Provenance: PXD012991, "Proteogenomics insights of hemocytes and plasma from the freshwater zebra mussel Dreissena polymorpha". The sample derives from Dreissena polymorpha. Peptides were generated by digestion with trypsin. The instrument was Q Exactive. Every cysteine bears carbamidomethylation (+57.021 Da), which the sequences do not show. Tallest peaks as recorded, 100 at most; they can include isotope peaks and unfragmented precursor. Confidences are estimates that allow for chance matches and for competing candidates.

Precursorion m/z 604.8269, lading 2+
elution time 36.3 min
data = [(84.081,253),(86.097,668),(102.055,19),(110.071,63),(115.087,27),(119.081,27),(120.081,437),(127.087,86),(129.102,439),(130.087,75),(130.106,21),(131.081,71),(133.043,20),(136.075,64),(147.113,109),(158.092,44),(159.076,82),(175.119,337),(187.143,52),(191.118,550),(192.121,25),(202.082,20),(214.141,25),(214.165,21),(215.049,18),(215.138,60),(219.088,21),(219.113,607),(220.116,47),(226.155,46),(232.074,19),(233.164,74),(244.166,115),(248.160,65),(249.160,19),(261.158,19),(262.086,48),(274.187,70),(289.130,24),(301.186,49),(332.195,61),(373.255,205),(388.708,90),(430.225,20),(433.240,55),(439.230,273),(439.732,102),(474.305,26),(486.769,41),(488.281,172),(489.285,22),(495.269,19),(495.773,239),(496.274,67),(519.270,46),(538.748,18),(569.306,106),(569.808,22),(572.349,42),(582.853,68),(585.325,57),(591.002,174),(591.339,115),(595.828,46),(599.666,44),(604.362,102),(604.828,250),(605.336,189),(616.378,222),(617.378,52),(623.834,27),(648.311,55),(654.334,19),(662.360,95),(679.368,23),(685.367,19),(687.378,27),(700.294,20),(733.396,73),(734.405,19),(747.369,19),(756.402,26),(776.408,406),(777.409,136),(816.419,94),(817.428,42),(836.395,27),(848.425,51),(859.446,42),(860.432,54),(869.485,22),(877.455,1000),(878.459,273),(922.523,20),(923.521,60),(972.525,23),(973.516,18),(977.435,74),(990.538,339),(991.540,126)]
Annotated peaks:
175.119 y1 +R
274.187 y2 +V
373.255 y3 +V
488.281 y4 +D
616.378 y5 +K
776.408 y6 +C
388.708 y6++
877.455 y7 +T
439.230 y7++
990.538 y8 +I
495.773 y8++
569.306 y9++ +F
219.113 b2 +AF
332.195 b3 +I
433.240 b4 +T
836.395 b7 +CKD
158.092 y1-NH3
859.446 y7-H2O
860.432 y7-NH3
430.225 y7-H2O++
972.525 y8-H2O
973.516 y8-NH3
486.769 y8-H2O++
191.118 a2
604.828 p++
187.143 internal IT-CO
215.138 internal IT
233.164 internal FI-CO
261.158 internal FI
262.086 internal TC
289.130 internal CK
84.081 immonium K-NH3
86.097 immonium L/I
120.081 immonium F
133.043 immonium C(cam)
192.121 a2 13C
220.116 b2 13C
439.732 y7++ 13C
489.285 y4 13C
496.274 y8++ 13C
569.808 y9++ 13C
617.378 y5 13C
777.409 y6 13C
878.459 y7 13C
991.540 y8 13C
Assignment: AFITCKDVVR, near certain
Formula: C53H89N15O15S; Error: +0.8 ppm; Cleavages seen: 9 of 9; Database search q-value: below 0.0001; Neutral mass: 1207.639 Da; Order not fixed by the main ion series: none